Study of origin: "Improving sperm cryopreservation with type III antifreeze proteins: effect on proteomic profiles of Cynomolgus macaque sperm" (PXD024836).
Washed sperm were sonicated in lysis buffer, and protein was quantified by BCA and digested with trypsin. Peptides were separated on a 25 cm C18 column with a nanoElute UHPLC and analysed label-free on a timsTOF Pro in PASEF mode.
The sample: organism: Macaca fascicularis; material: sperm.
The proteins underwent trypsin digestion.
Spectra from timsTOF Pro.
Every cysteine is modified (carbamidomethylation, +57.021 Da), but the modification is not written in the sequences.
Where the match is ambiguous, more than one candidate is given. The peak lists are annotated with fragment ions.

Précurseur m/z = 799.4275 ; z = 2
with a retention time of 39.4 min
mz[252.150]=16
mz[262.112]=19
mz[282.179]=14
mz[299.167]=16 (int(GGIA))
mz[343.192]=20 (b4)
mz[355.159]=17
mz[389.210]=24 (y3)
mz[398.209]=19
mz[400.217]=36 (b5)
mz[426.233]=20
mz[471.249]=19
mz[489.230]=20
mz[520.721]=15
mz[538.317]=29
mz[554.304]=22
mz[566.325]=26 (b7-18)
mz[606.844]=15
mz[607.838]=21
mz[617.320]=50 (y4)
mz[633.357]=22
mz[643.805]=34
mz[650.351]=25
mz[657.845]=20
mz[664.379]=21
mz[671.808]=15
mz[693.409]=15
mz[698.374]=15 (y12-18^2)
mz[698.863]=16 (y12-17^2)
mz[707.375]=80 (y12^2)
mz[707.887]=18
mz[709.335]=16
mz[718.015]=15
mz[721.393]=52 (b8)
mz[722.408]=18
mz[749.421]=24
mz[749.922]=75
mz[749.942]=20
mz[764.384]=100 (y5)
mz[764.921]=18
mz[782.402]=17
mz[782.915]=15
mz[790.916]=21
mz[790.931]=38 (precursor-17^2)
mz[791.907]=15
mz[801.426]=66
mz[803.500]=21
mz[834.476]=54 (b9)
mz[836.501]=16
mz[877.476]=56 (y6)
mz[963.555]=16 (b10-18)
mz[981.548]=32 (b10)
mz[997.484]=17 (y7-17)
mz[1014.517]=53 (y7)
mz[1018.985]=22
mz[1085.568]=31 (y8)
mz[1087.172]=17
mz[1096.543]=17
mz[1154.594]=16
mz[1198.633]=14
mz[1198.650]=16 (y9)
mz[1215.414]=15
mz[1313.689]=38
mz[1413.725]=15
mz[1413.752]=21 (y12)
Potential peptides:
1. ALTGGIAHLFK[+100.0160]QNK: 0.85
Mods: succinylation on K11 | Elemental formula: C72H116N20O21 | Precursor mass error: -13.7 ppm | Bond coverage: 9 of 13 | Precursor neutral mass: 1596.840 Da